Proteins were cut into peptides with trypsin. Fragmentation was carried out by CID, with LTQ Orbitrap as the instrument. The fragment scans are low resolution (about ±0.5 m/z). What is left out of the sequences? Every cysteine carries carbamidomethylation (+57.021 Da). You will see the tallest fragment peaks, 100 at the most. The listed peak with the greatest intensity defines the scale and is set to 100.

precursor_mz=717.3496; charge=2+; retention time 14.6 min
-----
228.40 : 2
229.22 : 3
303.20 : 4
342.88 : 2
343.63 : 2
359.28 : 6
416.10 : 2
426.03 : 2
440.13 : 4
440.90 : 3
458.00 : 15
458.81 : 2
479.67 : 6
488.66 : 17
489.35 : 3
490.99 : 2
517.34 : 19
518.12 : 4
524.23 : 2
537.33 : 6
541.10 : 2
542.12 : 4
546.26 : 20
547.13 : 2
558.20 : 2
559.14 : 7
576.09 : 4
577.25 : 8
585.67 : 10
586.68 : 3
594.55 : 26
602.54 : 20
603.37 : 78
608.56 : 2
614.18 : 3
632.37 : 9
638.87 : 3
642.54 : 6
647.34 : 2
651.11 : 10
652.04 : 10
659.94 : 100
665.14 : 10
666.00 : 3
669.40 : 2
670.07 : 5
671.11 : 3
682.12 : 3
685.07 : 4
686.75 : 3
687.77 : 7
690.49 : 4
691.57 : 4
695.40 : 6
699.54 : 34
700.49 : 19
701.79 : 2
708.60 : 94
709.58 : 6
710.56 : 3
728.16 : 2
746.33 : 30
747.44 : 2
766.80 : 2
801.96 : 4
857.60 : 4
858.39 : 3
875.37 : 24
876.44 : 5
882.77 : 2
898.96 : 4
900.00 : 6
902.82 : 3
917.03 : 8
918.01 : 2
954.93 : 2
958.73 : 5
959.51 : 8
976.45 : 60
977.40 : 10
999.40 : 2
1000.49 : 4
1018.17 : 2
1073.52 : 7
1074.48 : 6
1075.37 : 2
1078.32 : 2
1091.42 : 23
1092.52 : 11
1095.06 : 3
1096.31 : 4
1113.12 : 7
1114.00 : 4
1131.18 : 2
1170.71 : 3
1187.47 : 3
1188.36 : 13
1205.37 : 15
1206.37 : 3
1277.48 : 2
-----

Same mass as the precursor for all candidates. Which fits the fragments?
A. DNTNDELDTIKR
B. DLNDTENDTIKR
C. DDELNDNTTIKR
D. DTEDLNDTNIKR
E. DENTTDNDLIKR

(B)
Looking at matched b and y ions, we get 10 for A, 21 for B, 11 for C, 6 for D and 7 for E.

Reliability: almost certain
Fragment matches: 303.20 [y2+]; 416.10 [y3+]; 440.13 [b4-H2O+]; 458.00 [b4+]; 458.81 [b4+ isotope]; 488.66 [y8++]; 517.34 [y4+]; 541.10 [b5-H2O+]; 542.12 [b5-NH3+]; 546.26 [y9++]; 559.14 [b5+]; 603.37 [y10++]; 632.37 [y5+]; 659.94 [y11++]; 708.60 [precursor-H2O++]; 746.33 [y6+]; 747.44 [y6+ isotope]; 875.37 [y7+]; 876.44 [y7+ isotope]; 959.51 [y8-NH3+]; 976.45 [y8+]; 977.40 [y8+ isotope]; 1073.52 [y9-H2O+]; 1091.42 [y9+]; 1092.52 [y9+ isotope]; 1187.47 [y10-H2O+]; 1188.36 [y10-NH3+]; 1205.37 [y10+]; 1206.37 [y10+ isotope]